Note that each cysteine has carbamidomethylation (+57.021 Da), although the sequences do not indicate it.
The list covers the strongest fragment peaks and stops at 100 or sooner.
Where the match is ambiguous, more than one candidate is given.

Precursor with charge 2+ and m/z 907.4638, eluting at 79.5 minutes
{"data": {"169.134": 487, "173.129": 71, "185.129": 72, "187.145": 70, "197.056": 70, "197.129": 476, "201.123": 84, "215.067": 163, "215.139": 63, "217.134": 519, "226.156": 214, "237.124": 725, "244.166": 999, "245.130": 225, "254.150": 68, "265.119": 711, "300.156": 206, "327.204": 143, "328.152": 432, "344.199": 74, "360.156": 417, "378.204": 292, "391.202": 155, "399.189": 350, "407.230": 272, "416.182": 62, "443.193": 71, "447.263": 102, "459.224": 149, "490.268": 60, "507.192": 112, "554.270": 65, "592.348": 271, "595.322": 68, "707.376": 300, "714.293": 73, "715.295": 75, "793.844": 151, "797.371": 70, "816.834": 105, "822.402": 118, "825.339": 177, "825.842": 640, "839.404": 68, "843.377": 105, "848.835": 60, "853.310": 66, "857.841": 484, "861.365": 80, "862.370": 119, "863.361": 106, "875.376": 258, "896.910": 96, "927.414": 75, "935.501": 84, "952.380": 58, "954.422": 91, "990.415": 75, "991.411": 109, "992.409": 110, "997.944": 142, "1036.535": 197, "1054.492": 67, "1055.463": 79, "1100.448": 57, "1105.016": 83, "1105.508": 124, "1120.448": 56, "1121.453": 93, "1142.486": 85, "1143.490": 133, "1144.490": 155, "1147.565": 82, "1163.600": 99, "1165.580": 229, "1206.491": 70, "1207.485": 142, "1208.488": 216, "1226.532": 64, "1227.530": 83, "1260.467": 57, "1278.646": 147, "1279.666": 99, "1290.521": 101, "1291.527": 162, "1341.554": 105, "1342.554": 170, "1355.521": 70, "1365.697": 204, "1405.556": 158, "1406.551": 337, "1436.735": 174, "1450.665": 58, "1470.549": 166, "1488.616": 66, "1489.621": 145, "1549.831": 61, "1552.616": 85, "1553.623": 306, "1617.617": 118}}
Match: TYLASLETLDN[Deamidated]GKPYK
Probability correct: 0.85
Next best: TYLASLETLDN[Deamidated]GKYPK 0.10
Protein: Mitochondrial aldehyde dehydrogenase (733015, Q1HPM7); Organism: Bombyx mori
Assignments for the leading candidate:
237.124,a2
265.119,b2
378.204,b3
407.230,y3
416.182,internal DN[Deamidated]GK
592.348,y5
707.376,y6
822.402,y7
1036.535,y9
1147.565,y10-18
1165.580,y10
1365.697,y12
1436.735,y13
1549.831,y14

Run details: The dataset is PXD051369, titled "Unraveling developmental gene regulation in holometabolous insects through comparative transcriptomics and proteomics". In terms of species, the sample is from Bombyx mori. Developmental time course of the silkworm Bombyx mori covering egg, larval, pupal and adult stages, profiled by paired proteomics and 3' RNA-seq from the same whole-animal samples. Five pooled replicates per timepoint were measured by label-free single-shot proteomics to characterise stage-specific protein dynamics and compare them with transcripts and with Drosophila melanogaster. Conditions of this sample: material: whole animal; time: pupa, day 3 post-pupation; stage: pupa. The sample was digested using trypsin. Peptides were fragmented with HCD and the spectra were recorded on Orbitrap Exploris 480.